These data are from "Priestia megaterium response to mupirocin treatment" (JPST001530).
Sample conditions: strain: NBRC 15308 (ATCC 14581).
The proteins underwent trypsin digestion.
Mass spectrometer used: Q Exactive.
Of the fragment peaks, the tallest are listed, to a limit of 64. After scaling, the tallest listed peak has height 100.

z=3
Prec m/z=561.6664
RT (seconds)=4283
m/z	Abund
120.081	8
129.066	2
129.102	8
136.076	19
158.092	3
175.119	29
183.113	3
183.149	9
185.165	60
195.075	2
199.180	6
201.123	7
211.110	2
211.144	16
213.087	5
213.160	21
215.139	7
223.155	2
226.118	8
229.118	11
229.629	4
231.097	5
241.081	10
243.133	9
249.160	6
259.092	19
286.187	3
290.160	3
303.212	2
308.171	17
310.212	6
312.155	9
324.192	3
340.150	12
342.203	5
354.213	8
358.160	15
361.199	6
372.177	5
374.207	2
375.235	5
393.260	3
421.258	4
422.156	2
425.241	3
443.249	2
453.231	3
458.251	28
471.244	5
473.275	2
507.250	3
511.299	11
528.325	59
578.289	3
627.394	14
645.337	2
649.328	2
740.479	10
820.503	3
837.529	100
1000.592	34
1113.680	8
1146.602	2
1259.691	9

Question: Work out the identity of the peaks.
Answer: imm(Y) 136.076, y1-NH3 158.092, y1 175.119, internal PL-CO 183.149, a2 185.165, internal EV-CO 201.123, internal EV-H2O 211.110, internal PL 211.144, b2 213.160, internal LE-CO 215.139, internal PQ 226.118, internal EV 229.118, internal EE-CO 231.097, internal EE-H2O 241.081, internal LE 243.133, internal EE 259.092, y2-NH3 286.187, y2 303.212, internal PLV 310.212, b3-H2O 324.192, internal EEV-H2O 340.150, b3 342.203, internal PQK 354.213, internal EEV 358.160, internal LEE 372.177, internal IYP 374.207, a4 443.249, b4-H2O 453.231, b4 471.244, internal VIYP 473.275, y4-NH3 511.299, y4 528.325, y5 627.394, y6 740.479, y7-NH3 820.503, y7 837.529, y8 1000.592, y9 1113.680

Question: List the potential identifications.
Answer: VLEEVIYPLVPQKR
Probability correct: 99%
Runners-up: none